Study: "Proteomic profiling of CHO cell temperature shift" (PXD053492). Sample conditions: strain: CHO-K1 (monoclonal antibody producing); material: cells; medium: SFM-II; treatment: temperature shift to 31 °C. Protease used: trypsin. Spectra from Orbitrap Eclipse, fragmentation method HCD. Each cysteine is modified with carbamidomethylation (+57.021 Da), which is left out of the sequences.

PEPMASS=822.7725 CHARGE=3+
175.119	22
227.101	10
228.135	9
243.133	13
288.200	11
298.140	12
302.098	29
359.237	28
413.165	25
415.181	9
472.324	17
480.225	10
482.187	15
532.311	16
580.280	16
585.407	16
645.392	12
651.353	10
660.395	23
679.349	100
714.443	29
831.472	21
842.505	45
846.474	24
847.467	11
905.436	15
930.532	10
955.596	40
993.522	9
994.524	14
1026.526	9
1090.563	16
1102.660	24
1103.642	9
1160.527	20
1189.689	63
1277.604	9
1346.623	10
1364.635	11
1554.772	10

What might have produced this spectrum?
{"HNLSQVPEADSVSFLQELLALR": 0.99}

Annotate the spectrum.
m/z 175.119: y1
m/z 288.200: y2
m/z 359.237: y3
m/z 472.324: y4
m/z 585.407: y5
m/z 714.443: y6
m/z 842.505: y7
m/z 955.596: y8
m/z 1102.660: y9
m/z 1189.689: y10
m/z 580.280: b5
m/z 679.349: b6
m/z 905.436: b8
m/z 1277.604: b12
m/z 1364.635: b13
m/z 480.225: b9-NH3++
m/z 1160.527: b11-H2O
m/z 1346.623: b13-H2O
m/z 651.353: a6
m/z 227.101: PE internal
m/z 228.135: NL internal
m/z 243.133: EL internal
m/z 298.140: PEA internal
m/z 413.165: PEAD internal
Probable co-eluting peptide: AAEGGLSSPEFSELCVWLGSQIK [z=3] - y6 645.392, y7 831.472, y8 930.532, y9 1090.563